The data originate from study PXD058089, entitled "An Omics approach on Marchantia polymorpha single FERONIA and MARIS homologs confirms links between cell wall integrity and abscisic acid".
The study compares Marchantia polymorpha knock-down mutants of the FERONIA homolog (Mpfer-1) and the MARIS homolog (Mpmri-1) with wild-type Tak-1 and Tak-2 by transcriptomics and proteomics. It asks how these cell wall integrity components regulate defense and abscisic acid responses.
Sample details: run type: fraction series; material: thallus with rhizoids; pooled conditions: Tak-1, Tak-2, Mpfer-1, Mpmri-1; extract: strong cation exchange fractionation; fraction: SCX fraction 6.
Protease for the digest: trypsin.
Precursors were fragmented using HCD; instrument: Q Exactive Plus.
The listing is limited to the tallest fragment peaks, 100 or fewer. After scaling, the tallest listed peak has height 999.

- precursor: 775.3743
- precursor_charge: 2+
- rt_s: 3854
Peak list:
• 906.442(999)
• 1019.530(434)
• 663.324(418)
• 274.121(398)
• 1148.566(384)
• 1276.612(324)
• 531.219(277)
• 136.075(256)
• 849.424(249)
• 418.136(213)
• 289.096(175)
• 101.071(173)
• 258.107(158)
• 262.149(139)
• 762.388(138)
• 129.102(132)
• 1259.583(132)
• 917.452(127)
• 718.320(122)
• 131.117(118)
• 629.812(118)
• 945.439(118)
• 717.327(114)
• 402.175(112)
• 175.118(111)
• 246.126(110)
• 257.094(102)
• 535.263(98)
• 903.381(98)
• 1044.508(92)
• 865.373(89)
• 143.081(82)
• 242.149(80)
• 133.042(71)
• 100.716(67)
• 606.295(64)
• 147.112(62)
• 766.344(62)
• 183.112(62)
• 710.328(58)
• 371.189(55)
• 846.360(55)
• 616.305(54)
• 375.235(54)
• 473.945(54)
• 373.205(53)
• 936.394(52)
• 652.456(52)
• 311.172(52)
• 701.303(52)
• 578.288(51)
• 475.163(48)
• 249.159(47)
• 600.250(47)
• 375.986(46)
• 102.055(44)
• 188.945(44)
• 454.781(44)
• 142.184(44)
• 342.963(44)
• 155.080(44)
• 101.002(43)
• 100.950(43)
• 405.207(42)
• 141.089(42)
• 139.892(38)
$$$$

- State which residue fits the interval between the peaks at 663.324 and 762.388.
  Peak-to-peak difference 99.064; matches valine (V), residue mass 99.068.

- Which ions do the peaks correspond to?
  101.071: imm. Q; 102.055: imm. E; 133.042: imm. C(cam); 175.118: y1+; 246.126: a2+; 258.107: int. QE; 262.149: y2+; 274.121: b2+; 289.096: int. C[Carbamidomethyl]Q; 371.189: int. QEL; 375.235: y3+; 402.175: b3+; 418.136: int. C[Carbamidomethyl]QE; 531.219: b4+; 535.263: y4+; 606.295: y5+; 629.812: y12-H2O++; 663.324: y6+; 710.328: y13-NH3++; 762.388: y7+; 849.424: y8+; 906.442: y9+; 1019.530: y10+; 1148.566: y11+; 1259.583: y12-NH3+; 1276.612: y12+

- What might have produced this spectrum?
  IC[Carbamidomethyl]QELGSVGAC[Carbamidomethyl]ISR - very high

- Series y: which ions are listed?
  y1, y2, y3, y4, y5, y6, y7, y8, y9, y10, y11 and y12.

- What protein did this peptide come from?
  Uncharacterized protein (Mp_5g05860, A0AAF6BFD7), residues 120 to 133; the same sequence is also encoded elsewhere (other genes: 1).